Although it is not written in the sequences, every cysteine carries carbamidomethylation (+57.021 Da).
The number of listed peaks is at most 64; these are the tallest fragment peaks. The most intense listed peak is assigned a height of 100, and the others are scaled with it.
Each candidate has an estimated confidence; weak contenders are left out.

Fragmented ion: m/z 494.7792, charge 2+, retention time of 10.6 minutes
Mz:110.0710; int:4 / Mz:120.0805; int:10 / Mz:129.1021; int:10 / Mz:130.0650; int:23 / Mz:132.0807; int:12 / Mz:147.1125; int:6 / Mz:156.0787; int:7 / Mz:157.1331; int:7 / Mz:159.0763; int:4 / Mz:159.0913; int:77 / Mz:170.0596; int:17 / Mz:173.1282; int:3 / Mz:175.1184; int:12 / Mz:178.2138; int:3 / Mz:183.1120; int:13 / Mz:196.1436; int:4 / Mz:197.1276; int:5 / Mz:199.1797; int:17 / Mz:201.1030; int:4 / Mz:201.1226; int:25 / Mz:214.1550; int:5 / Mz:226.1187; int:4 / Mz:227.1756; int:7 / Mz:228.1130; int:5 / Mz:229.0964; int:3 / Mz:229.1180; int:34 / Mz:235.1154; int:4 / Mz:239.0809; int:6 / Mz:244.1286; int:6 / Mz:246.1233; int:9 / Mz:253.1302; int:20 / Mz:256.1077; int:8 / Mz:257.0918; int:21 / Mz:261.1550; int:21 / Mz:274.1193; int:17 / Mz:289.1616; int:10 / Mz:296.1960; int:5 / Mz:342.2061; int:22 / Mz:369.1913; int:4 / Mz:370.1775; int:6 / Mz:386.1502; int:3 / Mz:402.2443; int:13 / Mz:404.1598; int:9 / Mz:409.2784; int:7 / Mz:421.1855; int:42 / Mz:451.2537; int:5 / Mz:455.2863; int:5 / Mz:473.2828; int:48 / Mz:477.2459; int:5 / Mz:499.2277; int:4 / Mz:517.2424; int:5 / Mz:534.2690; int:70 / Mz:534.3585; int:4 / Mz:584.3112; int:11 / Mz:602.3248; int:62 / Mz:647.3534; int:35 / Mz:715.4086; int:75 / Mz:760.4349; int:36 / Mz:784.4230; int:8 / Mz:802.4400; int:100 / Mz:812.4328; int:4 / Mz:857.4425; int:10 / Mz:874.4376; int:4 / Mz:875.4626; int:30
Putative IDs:
1) LDLILCNK (99%)
Mods: only the fixed ones
Molecular formula: C43H77N11O13S
Theoretical neutral mass: 987.5423 Da
Precursor error: +1.6 ppm
Explained intensity: 31%
Bond coverage: 7 of 7
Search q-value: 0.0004
Observed mass: 987.544 Da
Stretches of unproven order: none
Matched peaks:
Mz:110.0710; int:4; annotation:none / Mz:120.0805; int:10; annotation:none / Mz:129.1021; int:10; annotation:y1-H2O / Mz:130.0650; int:23; annotation:none / Mz:132.0807; int:12; annotation:none / Mz:147.1125; int:6; annotation:y1 / Mz:156.0787; int:7; annotation:none / Mz:157.1331; int:7; annotation:none / Mz:159.0763; int:4; annotation:none / Mz:159.0913; int:77; annotation:none / Mz:170.0596; int:17; annotation:none / Mz:173.1282; int:3; annotation:none / Mz:175.1184; int:12; annotation:none / Mz:178.2138; int:3; annotation:none / Mz:183.1120; int:13; annotation:none / Mz:196.1436; int:4; annotation:none / Mz:197.1276; int:5; annotation:none / Mz:199.1797; int:17; annotation:none / Mz:201.1030; int:4; annotation:none / Mz:201.1226; int:25; annotation:a2 / Mz:214.1550; int:5; annotation:none / Mz:226.1187; int:4; annotation:none / Mz:227.1756; int:7; annotation:none / Mz:228.1130; int:5; annotation:none / Mz:229.0964; int:3; annotation:none / Mz:229.1180; int:34; annotation:b2 / Mz:235.1154; int:4; annotation:none / Mz:239.0809; int:6; annotation:none / Mz:244.1286; int:6; annotation:y2-NH3 / Mz:246.1233; int:9; annotation:none / Mz:253.1302; int:20; annotation:none / Mz:256.1077; int:8; annotation:none / Mz:257.0918; int:21; annotation:none / Mz:261.1550; int:21; annotation:y2 / Mz:274.1193; int:17; annotation:none / Mz:289.1616; int:10; annotation:none / Mz:296.1960; int:5; annotation:none / Mz:342.2061; int:22; annotation:none / Mz:369.1913; int:4; annotation:none / Mz:370.1775; int:6; annotation:none / Mz:386.1502; int:3; annotation:none / Mz:402.2443; int:13; annotation:none / Mz:404.1598; int:9; annotation:y3-NH3 / Mz:409.2784; int:7; annotation:none / Mz:421.1855; int:42; annotation:y3 / Mz:451.2537; int:5; annotation:none / Mz:455.2863; int:5; annotation:b4 / Mz:473.2828; int:48; annotation:none / Mz:477.2459; int:5; annotation:none / Mz:499.2277; int:4; annotation:none / Mz:517.2424; int:5; annotation:y4-NH3 / Mz:534.2690; int:70; annotation:y4 / Mz:534.3585; int:4; annotation:none / Mz:584.3112; int:11; annotation:none / Mz:602.3248; int:62; annotation:none / Mz:647.3534; int:35; annotation:y5 / Mz:715.4086; int:75; annotation:none / Mz:760.4349; int:36; annotation:y6 / Mz:784.4230; int:8; annotation:none / Mz:802.4400; int:100; annotation:none / Mz:812.4328; int:4; annotation:none / Mz:857.4425; int:10; annotation:none / Mz:874.4376; int:4; annotation:none / Mz:875.4626; int:30; annotation:y7

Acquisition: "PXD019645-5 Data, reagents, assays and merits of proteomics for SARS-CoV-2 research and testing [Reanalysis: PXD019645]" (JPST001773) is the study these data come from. Proteins were digested with trypsin. Instrument | Orbitrap Fusion Lumos.